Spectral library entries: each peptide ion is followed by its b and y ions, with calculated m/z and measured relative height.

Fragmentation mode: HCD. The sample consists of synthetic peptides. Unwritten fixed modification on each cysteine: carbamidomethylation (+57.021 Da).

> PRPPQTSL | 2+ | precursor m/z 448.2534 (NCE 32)
798.447 : 7 "y7", 764.405 : 14 "b7", 677.373 : 28 "b6", 642.346 : 55 "y6", 576.325 : 58 "b5", 545.293 : 6 "y5", 382.706 : 4 "b7++", 351.214 : 6 "b3",
339.190 : 7 "b6++", 320.182 : 6 "y3", 288.666 : 40 "b5++", 254.161 : 100 "b2", 219.134 : 45 "y2", 132.102 : 32 "y1"

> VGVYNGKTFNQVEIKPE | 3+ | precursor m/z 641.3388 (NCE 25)
911.970 : 42 "y16++", 883.460 : 12 "y15++", 833.925 : 100 "y14++", 752.394 : 53 "y13++", 714.403 : 30 "y6", 695.372 : 31 "y12++", 654.341 : 8 "b12++", 615.335 : 42 "y5",
604.807 : 14 "b11++", 552.290 : 5 "y9++", 540.777 : 8 "b10++", 486.292 : 13 "y4", 419.229 : 7 "b4", 373.208 : 24 "y3", 256.166 : 27 "b3", 245.113 : 72 "y2",
157.097 : 22 "b2", 148.060 : 42 "y1"

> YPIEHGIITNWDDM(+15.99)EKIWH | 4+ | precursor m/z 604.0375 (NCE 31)
1275.546 : 2 "y9", 1138.589 : 1 "b10", 1089.467 : 6 "y8", 1020.468 : 1 "y16++", 974.440 : 5 "y7", 955.946 : 3 "y15++", 923.499 : 4 "b8", 887.417 : 4 "y14++",
859.413 : 3 "y6", 810.414 : 18 "b7", 802.364 : 9 "y12++", 750.693 : 21 "y18+++", 745.822 : 21 "y11++", 718.342 : 6 "y17+++", 712.378 : 5 "y5", 697.330 : 19 "b6",
695.298 : 15 "y10++", 680.648 : 3 "y16+++", 640.309 : 3 "b5", 638.277 : 23 "y9++", 637.633 : 8 "y15+++", 583.335 : 6 "y4", 545.237 : 11 "y8++", 512.777 : 2 "b9++",
503.250 : 2 "b4", 487.724 : 11 "y7++", 462.253 : 3 "b8++", 455.240 : 10 "y3", 430.210 : 5 "y6++", 405.711 : 8 "b7++", 349.169 : 10 "b6++", 342.156 : 23 "y2",
320.658 : 6 "b5++", 261.123 : 7 "b2", 156.077 : 100 "y1"

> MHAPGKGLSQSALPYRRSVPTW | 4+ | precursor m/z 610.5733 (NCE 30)
1050.571 : 7 "y19++", 1002.045 : 7 "y18++", 973.534 : 1 "y17++", 909.487 : 18 "y16++", 880.976 : 4 "y15++", 824.434 : 22 "y14++", 780.918 : 11 "y13++", 770.082 : 11 "y21+++",
724.396 : 100 "y20+++", 716.888 : 16 "y12++", 700.716 : 86 "y19+++", 679.334 : 1 "b7", 673.372 : 5 "y11++", 668.366 : 7 "y18+++", 649.358 : 5 "y17+++", 637.854 : 1 "y10++",
622.313 : 1 "b6", 581.312 : 2 "y9++", 494.218 : 2 "b5", 440.229 : 1 "b9++", 403.198 : 3 "y3", 396.713 : 3 "b8++", 340.144 : 32 "b3", 311.660 : 1 "b6++",
269.107 : 77 "b2", 205.097 : 2 "y1"

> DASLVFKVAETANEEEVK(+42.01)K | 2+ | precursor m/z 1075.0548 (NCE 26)
1663.854 : 41 "y14", 1516.785 : 28 "y13", 1289.622 : 100 "y11", 1218.585 : 43 "y10", 1089.542 : 36 "y9", 1060.567 : 27 "b10", 1017.541 : 30 "y18++", 931.525 : 36 "b9",
881.965 : 10 "y15++", 860.488 : 67 "b8", 832.430 : 35 "y14++", 758.896 : 13 "y13++", 633.324 : 30 "b6", 486.256 : 57 "b5", 416.287 : 11 "y3", 387.187 : 46 "b4",
317.218 : 53 "y2", 274.103 : 27 "b3", 147.113 : 14 "y1"

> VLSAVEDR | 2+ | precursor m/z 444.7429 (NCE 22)
789.410 : 8 "y7", 676.326 : 100 "y6", 589.294 : 9 "y5", 518.257 : 9 "y4", 419.188 : 5 "y3", 395.209 : 3 "y7++", 371.229 : 1 "b4", 338.667 : 2 "y6++",
300.192 : 3 "b3", 290.146 : 2 "y2", 213.160 : 29 "b2", 175.119 : 1 "y1"

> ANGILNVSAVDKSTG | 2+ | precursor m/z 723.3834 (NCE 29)
1260.679 : 8 "y13", 1090.574 : 80 "y11", 977.490 : 57 "y10", 863.447 : 33 "y9", 764.378 : 100 "y8", 682.388 : 20 "b7", 677.346 : 22 "y7", 606.309 : 19 "y6",
507.241 : 39 "y5", 392.214 : 17 "y4", 356.193 : 48 "b4", 243.109 : 94 "b3", 186.087 : 22 "b2", 177.087 : 8 "y2"

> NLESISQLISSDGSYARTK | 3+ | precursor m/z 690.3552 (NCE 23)
1071.506 : 1 "y10", 978.008 : 2 "y18++", 921.466 : 100 "y17++", 856.944 : 48 "y16++", 813.428 : 10 "y15++", 782.416 : 1 "y7", 756.886 : 25 "y14++", 713.370 : 4 "y13++",
649.341 : 2 "y12++", 592.799 : 2 "y11++", 536.257 : 1 "y10++", 444.209 : 2 "b4", 357.177 : 9 "b3", 228.134 : 27 "b2"

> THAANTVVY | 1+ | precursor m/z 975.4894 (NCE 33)
794.416 : 28 "b8", 695.347 : 47 "b7", 596.279 : 48 "b6", 495.231 : 37 "b5", 381.188 : 50 "b4", 310.151 : 100 "b3", 239.114 : 99 "b2"

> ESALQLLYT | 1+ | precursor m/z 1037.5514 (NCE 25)
918.493 : 64 "b8", 755.430 : 95 "b7", 642.346 : 100 "b6", 637.356 : 8 "y5", 529.262 : 32 "b5", 509.297 : 4 "y4", 401.203 : 16 "b4", 288.119 : 12 "b3",
283.129 : 6 "y2"